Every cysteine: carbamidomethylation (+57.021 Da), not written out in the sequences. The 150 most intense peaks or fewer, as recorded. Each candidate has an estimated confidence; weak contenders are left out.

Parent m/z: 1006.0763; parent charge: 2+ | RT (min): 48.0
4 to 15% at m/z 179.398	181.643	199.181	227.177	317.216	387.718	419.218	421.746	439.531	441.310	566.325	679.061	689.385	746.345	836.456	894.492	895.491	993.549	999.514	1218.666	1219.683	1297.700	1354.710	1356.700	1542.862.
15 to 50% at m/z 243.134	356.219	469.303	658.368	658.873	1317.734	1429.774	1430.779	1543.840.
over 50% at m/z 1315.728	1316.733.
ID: IELILNPPEATLGAVYLGK
Est. probability: 0.90
Modified residues: none
Elemental formula: C94H155N21O27
Mass error: -1.0 ppm
Matched intensity: 73%
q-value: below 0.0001
Protein: Polyribonucleotide nucleotidyltransferase (pnp, A0A0D8FYI0)
Position in protein: 636-654
Species: Ferrimicrobium acidiphilum
Order taken from the database: I1-E2, P8-Y16, L17-K19
Peaks accounted for: y3 (317.216) | y12 (1218.666) | y13 (1315.728) | y13++ (658.368) | y14 (1429.774) | y15 (1542.862) | b2 (243.134) | b3 (356.219) | b4 (469.303) | a4 (441.310) | internal LI-CO (199.181) | internal LI (227.177) | y13++ isotope (658.873) | y13 isotope (1316.733) | y13 2nd isotope (1317.734) | y14 isotope (1430.779)

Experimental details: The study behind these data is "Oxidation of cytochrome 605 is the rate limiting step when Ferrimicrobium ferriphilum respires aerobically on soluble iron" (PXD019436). The sample was sourced from Ferrimicrobium acidiphilum DSM 19497. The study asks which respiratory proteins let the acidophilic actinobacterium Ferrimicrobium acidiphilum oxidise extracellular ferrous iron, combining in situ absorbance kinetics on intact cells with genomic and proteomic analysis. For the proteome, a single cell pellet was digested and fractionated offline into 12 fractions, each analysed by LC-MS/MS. Sample details: strain: DSM 19497; material: cells. Digest: trypsin. Instrument: Orbitrap Fusion, HCD.